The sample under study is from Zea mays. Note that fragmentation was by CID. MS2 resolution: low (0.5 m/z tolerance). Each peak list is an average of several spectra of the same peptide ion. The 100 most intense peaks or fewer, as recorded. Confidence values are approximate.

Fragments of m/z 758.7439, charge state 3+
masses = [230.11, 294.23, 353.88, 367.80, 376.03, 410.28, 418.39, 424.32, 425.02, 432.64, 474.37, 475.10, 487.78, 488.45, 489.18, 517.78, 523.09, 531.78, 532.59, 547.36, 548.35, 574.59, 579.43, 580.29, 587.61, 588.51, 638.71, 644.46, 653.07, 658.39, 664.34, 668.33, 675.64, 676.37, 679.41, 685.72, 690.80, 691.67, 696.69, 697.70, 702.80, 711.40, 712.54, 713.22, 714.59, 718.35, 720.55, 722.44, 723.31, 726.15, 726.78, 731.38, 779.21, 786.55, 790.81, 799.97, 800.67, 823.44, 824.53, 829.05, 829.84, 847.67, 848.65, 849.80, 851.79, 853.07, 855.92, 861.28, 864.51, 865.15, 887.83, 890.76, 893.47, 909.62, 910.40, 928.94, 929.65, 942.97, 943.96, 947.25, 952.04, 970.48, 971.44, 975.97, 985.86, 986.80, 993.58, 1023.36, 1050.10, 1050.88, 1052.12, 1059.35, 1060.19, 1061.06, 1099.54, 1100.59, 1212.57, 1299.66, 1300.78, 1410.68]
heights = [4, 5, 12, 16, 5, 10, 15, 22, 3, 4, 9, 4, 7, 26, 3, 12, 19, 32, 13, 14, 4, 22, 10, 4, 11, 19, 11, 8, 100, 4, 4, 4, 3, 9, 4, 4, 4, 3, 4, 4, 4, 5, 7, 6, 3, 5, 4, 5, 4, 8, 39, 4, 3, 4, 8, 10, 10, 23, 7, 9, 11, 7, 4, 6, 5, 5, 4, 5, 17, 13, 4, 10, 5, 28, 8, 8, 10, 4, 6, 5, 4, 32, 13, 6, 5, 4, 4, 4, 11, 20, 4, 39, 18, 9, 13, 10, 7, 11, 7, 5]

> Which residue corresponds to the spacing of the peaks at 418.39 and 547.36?
The interval measures 128.97 and matches glutamate (E), residue mass 129.04.

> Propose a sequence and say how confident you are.
1) (tmt)-K(tmt)FLQSLEFFEENER (99%)

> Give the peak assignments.
b7^2 653.07
b8^2 726.78
y7 970.48
b5^2 531.78
b4^2 488.45
y6 823.44
b3^2 424.32
b13^2 1050.88
b6^2 588.51
b10^2 864.51
b2^2 367.80
y3 418.39
y4 547.36
y8 1099.54
y7 M+1 971.44
y10 1299.66
b1 587.61
y8 M+1 1100.59
b9^2 799.97
y5 676.37
y9 1212.57
y10 M+1 1300.78
y6 M+1 824.53
b3 847.67
y11-NH3 1410.68
y5-H2O 658.39
y4 M+1 548.35
b3 M+1 848.65
y11^2 714.59

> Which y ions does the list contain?
y3, y4, y5, y6, y7, y8, y9, y10 and y11.

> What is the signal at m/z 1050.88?
Assignment for m/z 1050.88: b13^2, i.e. the first 13 residues (KFLQSLEFFEENE), charge 2+.